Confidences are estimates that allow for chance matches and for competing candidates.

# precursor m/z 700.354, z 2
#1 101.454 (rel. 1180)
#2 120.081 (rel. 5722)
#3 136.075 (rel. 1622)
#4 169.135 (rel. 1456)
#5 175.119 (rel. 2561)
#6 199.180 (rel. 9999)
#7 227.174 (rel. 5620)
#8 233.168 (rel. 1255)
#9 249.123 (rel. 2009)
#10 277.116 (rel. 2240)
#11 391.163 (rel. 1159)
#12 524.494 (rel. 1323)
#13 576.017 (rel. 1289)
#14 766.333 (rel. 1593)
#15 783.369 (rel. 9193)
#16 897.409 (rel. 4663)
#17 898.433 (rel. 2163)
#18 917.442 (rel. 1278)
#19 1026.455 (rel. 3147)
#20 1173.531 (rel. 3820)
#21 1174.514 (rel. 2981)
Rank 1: IIFENPSNFYR (99%)
Modified residues: none | Elemental formula: C66H94N16O18 | Theoretical neutral mass: 1398.6932 Da | Bonds covered: 5 of 10 | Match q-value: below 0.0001 | Protein: ATP-dependent RecD2 DNA helicase (recD2, A0A0H2ZMS3) | Measured neutral mass: 1398.693 Da | Stretches of unproven order: P6-Y10
Ion assignments: 175.119 [y1+]; 783.369 [y6+]; 897.409 [y7+]; 1026.455 [y8+]; 1173.531 [y9+]; 227.174 [b2+]; 766.333 [y6-NH3+]; 898.433 [b8-NH3+]; 199.180 [a2+]; 249.123 [int. FE-CO]; 277.116 [int. FE]; 120.081 [imm(F)]; 136.075 [imm(Y)]

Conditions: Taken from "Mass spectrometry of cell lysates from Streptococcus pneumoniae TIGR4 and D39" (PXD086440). The study covers Streptococcus pneumoniae TIGR4 and Streptococcus pneumoniae D39. Experimental condition: strain: TIGR4; genotype: wild type; material: cell lysate; extract: size-exclusion fractions 4-5, >10 kDa, SDS-PAGE band. The protease here was trypsin. Measured on Q Exactive HF.